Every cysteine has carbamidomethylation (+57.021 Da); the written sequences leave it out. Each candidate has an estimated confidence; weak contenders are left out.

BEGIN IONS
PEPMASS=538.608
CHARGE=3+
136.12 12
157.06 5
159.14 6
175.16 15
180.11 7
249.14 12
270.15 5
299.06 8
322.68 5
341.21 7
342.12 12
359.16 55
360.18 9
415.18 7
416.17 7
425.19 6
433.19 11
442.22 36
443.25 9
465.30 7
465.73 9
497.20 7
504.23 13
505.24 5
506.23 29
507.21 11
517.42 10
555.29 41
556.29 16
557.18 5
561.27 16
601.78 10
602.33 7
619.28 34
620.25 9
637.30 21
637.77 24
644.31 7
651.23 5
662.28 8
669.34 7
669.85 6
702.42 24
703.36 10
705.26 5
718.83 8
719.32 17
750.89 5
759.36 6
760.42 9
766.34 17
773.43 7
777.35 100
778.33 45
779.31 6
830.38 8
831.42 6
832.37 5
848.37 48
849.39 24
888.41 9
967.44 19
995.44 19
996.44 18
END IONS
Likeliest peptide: RIYAGTDAFLM[Oxidation]PSR (confidence 99%)
Molecular formula: C71H112N20O21S
Calculated mass: 1612.8032 Da
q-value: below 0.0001
Organism: Trichodesmium erythraeum
Measured neutral mass: 1612.802 Da
Residues the ladder does not order: R1-I2, P12-S13
Matched peaks: 136.12 -> imm. Y, 157.06 -> y1-H2O+, 175.16 -> y1+, 180.11 -> y3++, 270.15 -> b2+, 341.21 -> y3-H2O+, 342.12 -> y3-NH3+, 359.16 -> y3+, 360.18 -> y3+ iso1, 415.18 -> b3-H2O+, 425.19 -> b8++, 433.19 -> b3+, 504.23 -> b4+, 505.24 -> b4+ iso1, 506.23 -> y4+, 507.21 -> y4+ iso1, 555.29 -> b10++, 561.27 -> b5+, 602.33 -> y5-NH3+, 619.28 -> y5+, 620.25 -> y5+ iso1, 644.31 -> b6-H2O+, 662.28 -> b6+, 759.36 -> b7-H2O+, 766.34 -> y6+, 777.35 -> b7+, 778.33 -> b7+ iso1, 830.38 -> b8-H2O+, 848.37 -> b8+, 849.39 -> b8+ iso1, 995.44 -> b9+

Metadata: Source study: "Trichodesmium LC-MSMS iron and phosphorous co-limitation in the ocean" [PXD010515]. Sample from Trichodesmium erythraeum IMS101. Recorded for this sample: strain: IMS101. The proteins underwent trypsin digestion. MS/MS acquired on Orbitrap Fusion. MS2 resolution: low (0.5 m/z tolerance).